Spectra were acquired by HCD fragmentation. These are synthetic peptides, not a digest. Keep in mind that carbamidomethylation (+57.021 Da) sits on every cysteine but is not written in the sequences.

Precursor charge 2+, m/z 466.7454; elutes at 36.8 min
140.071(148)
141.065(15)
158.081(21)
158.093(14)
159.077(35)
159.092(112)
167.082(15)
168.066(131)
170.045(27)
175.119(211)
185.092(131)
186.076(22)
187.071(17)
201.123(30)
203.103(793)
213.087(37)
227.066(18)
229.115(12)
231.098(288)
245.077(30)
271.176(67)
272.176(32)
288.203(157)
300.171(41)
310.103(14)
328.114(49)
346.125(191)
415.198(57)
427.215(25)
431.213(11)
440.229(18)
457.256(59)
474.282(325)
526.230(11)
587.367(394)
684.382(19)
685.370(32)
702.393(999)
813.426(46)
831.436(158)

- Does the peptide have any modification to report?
  None to report.

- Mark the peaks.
  158.093 (y(1)-NH3+), 159.092 (immonium W), 175.119 (y(1)+), 203.103 (a(2)+), 213.087 (b(2)-H2O+), 227.066 (int(ED-H2O)), 231.098 (b(2)+), 245.077 (int(ED)), 271.176 (y(2)-NH3+), 272.176 (int(LW-CO)), 288.203 (y(2)+), 300.171 (int(LW)), 328.114 (b(3)-H2O+), 346.125 (b(3)+), 415.198 (int(DLW)), 457.256 (y(3)-NH3+), 474.282 (y(3)+), 587.367 (y(4)+), 684.382 (y(5)-H2O+), 685.370 (y(5)-NH3+), 702.393 (y(5)+), 813.426 (y(6)-H2O+), 831.436 (y(6)+)

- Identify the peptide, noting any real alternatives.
  1) TEDLWLR, 99%

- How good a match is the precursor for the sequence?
  Calc. m/z 466.7454, error -0.1 ppm.